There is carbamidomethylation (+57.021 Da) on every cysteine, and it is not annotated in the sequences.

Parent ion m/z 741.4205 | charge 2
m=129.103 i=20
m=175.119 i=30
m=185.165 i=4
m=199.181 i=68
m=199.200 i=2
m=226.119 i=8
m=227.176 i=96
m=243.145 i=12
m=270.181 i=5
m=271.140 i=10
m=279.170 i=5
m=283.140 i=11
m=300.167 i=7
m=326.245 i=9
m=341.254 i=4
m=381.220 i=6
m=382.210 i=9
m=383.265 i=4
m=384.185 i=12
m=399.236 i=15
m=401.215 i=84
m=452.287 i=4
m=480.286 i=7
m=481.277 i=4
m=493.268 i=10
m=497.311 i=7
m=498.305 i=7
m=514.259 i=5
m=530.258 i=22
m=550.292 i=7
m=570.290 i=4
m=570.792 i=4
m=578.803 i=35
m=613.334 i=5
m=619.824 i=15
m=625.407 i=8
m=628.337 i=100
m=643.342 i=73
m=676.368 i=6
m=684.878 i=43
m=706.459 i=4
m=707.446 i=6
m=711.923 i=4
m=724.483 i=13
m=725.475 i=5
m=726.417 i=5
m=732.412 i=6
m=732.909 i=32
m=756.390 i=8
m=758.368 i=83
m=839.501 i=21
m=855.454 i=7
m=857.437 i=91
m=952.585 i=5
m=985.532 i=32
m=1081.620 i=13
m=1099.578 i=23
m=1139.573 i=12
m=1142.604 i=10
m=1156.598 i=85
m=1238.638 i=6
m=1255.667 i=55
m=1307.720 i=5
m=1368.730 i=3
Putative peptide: ILVGNKVDLEPER - 99%
Molecular formula: C65H112N18O21 | Calculated mass: 1480.8249 Da | Precursor mass error: +1.0 ppm | Share of listed intensity explained: 89% | Bonds covered: 11 of 12 | Protein's organism: Homo sapiens | Order not shown by the fragments: P11-E12
Peak assignments:
m=129.103 i=20 (none)
m=175.119 i=30 (y1)
m=185.165 i=4 (none)
m=199.181 i=68 (a2)
m=199.200 i=2 (none)
m=226.119 i=8 (none)
m=227.176 i=96 (b2)
m=243.145 i=12 (int NK)
m=270.181 i=5 (int LVG)
m=271.140 i=10 (int VGN)
m=279.170 i=5 (none)
m=283.140 i=11 (none)
m=300.167 i=7 (int GNK)
m=326.245 i=9 (b3)
m=341.254 i=4 (none)
m=381.220 i=6 (none)
m=382.210 i=9 (none)
m=383.265 i=4 (b4)
m=384.185 i=12 (y3-NH3)
m=399.236 i=15 (int VGNK)
m=401.215 i=84 (y3)
m=452.287 i=4 (none)
m=480.286 i=7 (b5-NH3)
m=481.277 i=4 (none)
m=493.268 i=10 (y8(2+))
m=497.311 i=7 (b5)
m=498.305 i=7 (none)
m=514.259 i=5 (none)
m=530.258 i=22 (y4)
m=550.292 i=7 (y9(2+))
m=570.290 i=4 (y10-NH3(2+))
m=570.792 i=4 (y10-NH3(2+) M+1)
m=578.803 i=35 (y10(2+))
m=613.334 i=5 (none)
m=619.824 i=15 (y11-NH3(2+))
m=625.407 i=8 (b6)
m=628.337 i=100 (y11(2+))
m=643.342 i=73 (y5)
m=676.368 i=6 (y12-NH3(2+))
m=684.878 i=43 (y12(2+))
m=706.459 i=4 (b7-H2O)
m=707.446 i=6 (b7-NH3)
m=711.923 i=4 (none)
m=724.483 i=13 (none)
m=725.475 i=5 (none)
m=726.417 i=5 (none)
m=732.412 i=6 (precursor-H2O(2+))
m=732.909 i=32 (precursor-NH3(2+))
m=756.390 i=8 (none)
m=758.368 i=83 (y6)
m=839.501 i=21 (b8)
m=855.454 i=7 (none)
m=857.437 i=91 (y7)
m=952.585 i=5 (b9)
m=985.532 i=32 (y8)
m=1081.620 i=13 (b10)
m=1099.578 i=23 (y9)
m=1139.573 i=12 (y10-NH3)
m=1142.604 i=10 (none)
m=1156.598 i=85 (y10)
m=1238.638 i=6 (y11-NH3)
m=1255.667 i=55 (y11)
m=1307.720 i=5 (b12)
m=1368.730 i=3 (none)

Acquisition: Sample organism: Homo sapiens. Fragmentation method: HCD.